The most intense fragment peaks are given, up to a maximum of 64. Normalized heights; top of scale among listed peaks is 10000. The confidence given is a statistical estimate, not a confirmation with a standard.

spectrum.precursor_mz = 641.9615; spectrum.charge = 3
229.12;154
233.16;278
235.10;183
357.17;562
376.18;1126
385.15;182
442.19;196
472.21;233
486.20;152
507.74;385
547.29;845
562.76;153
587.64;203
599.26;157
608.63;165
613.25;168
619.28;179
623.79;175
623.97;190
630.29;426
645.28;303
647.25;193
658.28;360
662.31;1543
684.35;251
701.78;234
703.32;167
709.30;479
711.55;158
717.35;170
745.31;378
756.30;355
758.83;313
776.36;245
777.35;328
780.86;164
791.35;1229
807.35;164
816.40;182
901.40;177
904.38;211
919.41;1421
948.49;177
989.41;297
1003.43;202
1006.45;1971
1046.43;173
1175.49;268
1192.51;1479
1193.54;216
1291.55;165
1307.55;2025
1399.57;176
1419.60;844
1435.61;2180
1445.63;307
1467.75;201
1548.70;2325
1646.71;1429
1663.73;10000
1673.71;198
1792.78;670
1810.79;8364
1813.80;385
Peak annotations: 229.12 int DL, 233.16 a2, 376.18 b3, 547.29 y4, 645.28 y5-NH3, 662.31 y5, 709.30 y11-H2O++, 791.35 y6, 901.40 b7-NH3, 919.41 y7, 989.41 y8-NH3, 1006.45 y8, 1175.49 y9-NH3, 1192.51 y9, 1307.55 y10, 1435.61 y11, 1548.70 y12, 1646.71 y13-NH3, 1663.73 y13, 1792.78 y14-H2O, 1810.79 y14
Peptide: IFDLQDWSQEDERDK
Confidence in the match: very strong, 99%
Calculated mass: 1922.8646 Da
Backbone bonds with an ion: 11 of 14
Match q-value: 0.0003
Source protein: Succinate--CoA ligase [ADP-forming] subunit beta, mitochondrial (Sucla2, Q9Z2I9)
Location: 288-302
Species: Mus musculus
Measured neutral mass: 1922.863 Da
Order not fixed by the main ion series: E12-K15

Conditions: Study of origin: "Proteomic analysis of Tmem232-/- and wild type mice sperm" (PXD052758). Sample: Mus musculus. Experimental condition: material: sperm from caudal epididymis; time: 8 weeks old; multiplexed genotypes: Tmem232 knockout and wild type. Digest: trypsin. Spectra from timsTOF Pro. Where isotope peaks gave a fragment's charge, it was converted to its singly charged m/z.